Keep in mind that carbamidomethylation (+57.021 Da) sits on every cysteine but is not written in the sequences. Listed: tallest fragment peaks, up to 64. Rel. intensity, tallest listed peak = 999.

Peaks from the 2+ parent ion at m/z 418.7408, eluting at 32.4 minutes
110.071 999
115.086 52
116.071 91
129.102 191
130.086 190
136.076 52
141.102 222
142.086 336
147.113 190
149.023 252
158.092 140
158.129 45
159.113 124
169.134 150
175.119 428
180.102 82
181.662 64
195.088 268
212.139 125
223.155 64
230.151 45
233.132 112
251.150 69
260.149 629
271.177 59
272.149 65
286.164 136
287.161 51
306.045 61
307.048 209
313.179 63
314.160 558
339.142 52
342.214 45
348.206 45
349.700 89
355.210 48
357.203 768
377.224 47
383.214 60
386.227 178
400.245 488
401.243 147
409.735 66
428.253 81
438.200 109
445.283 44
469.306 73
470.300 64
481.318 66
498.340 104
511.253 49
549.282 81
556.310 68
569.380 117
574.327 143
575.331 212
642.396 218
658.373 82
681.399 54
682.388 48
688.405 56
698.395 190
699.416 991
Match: HGGSPLLR
P(correct): 0.99
Mods: none
Mass error: +0.7 ppm
Matched intensity: 32%
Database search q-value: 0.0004
Protein: Probable 1,4-alpha-glucan branching enzyme Rv3031 (Rv3031, P9WQ27)
Position in protein: 144-151
Neutral mass: 835.467 Da
Order not fixed by the main ion series: G3-S4, P5-L6
Ion assignments:
110.07	imm(H)
158.09	y1-NH3
175.12	y1
195.09	b2
271.18	y2-NH3
339.14	b4
409.74	parent-H2O++
481.32	y4-NH3
498.34	y4
549.28	b6
642.40	y6
681.40	y7-H2O
682.39	y7-NH3
699.42	y7

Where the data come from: Organism: Mycobacterium tuberculosis H37Rv. Digest: trypsin. Note that the instrument was Orbitrap Eclipse.